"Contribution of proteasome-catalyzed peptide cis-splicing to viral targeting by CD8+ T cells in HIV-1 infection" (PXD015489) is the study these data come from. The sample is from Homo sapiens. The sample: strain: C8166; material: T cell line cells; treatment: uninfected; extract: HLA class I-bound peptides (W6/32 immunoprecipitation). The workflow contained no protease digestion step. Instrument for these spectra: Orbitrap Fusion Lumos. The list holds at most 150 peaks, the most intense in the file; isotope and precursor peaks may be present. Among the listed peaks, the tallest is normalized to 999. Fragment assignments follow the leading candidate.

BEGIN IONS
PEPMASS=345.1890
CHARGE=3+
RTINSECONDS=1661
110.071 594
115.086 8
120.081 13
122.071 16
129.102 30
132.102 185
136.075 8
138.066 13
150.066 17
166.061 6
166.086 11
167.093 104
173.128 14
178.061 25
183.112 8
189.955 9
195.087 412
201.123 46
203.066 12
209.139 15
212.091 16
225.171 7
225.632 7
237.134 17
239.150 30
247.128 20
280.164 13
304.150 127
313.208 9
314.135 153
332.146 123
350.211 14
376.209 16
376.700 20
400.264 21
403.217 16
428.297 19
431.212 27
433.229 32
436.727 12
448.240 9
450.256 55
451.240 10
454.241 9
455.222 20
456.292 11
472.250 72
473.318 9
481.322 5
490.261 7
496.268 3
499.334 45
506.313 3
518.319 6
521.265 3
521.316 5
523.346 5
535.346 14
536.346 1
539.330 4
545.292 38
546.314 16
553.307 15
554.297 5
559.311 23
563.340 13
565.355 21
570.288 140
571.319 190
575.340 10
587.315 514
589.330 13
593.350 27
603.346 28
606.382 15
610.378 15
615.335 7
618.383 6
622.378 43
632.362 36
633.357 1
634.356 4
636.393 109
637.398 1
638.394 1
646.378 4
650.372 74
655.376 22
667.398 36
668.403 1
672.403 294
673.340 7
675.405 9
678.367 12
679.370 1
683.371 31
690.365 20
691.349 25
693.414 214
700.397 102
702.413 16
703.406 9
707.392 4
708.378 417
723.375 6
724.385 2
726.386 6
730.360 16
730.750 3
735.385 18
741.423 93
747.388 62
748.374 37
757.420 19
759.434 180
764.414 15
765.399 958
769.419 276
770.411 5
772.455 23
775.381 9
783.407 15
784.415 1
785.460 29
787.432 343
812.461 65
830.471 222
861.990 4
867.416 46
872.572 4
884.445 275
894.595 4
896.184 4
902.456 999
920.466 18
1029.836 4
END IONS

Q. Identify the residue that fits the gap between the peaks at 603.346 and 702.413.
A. Measured gap 99.067 versus residue mass 99.068: a match to valine (V).

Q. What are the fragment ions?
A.
132.10,y1
247.13,y2
603.35,y5
702.41,y6
195.09,b2
332.15,b3
431.21,b4
587.32,b5
700.40,b6
787.43,b7
902.46,b8
314.14,b3-H2O
570.29,b5-NH3
683.37,b6-NH3
769.42,b7-H2O
770.41,b7-NH3
884.45,b8-H2O
167.09,a2
304.15,a3
403.22,a4
672.40,a6
759.43,a7
173.13,int IS-CO
183.11,int IS-H2O
201.12,int IS
203.07,int SD
209.14,int HV-CO
237.13,int HV
450.26,int GHVR
456.29,int VRIS
472.25,int RISD
110.07,immonium H

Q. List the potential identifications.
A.
#1 HGHVRISDL, 99%